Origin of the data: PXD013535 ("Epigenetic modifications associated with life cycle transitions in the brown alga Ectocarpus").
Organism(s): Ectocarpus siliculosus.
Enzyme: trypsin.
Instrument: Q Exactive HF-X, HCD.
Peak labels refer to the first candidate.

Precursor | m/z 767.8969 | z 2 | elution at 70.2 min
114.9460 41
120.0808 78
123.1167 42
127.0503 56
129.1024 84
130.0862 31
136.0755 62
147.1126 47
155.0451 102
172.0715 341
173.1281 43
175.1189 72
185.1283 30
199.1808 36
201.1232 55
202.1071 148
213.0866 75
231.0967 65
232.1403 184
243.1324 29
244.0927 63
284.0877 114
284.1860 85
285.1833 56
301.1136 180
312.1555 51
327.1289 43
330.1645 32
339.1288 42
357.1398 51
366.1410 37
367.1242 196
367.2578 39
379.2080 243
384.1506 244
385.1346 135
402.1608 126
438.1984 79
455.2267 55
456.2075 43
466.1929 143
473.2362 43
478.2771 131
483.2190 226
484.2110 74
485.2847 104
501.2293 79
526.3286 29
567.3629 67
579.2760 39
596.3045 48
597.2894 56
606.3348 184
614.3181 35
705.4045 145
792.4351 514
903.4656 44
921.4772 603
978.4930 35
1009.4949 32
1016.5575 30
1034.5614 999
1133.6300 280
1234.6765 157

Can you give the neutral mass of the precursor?
The neutral mass is 1533.779 Da, from (m/z − 1.00728) × 2.

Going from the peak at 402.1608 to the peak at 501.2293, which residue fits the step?
Gap 99.0685: valine (V), residue mass 99.0684.

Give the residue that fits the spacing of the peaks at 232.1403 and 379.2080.
The two peaks differ by 147.0677; this matches phenylalanine (F), residue mass 147.0684.

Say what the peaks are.
175.12: y1 +R
232.14: y2 +G
379.21: y3 +F
478.28: y4 +V
606.33: y5 +Q
705.40: y6 +V
792.44: y7 +S
921.48: y8 +E
1034.56: y9 +L
1133.63: y10 +V
1234.68: y11 +T
172.07: b2 +GN
301.11: b3 +E
402.16: b4 +T
501.23: b5 +V
614.32: b6 +L
903.47: y8-H2O
1016.56: y9-H2O
155.05: b2-NH3
284.09: b3-NH3
384.15: b4-H2O
385.13: b4-NH3
483.22: b5-H2O
596.30: b6-H2O
597.29: b6-NH3
473.24: a5
173.13: int TV-CO
201.12: int TV
213.09: int ET-H2O
231.10: int ET
243.13: int LE
244.09: int NE
312.16: int ETV-H2O
330.16: int ETV
120.08: imm F

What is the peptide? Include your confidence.
* GNETVLESVQVFGR | 99%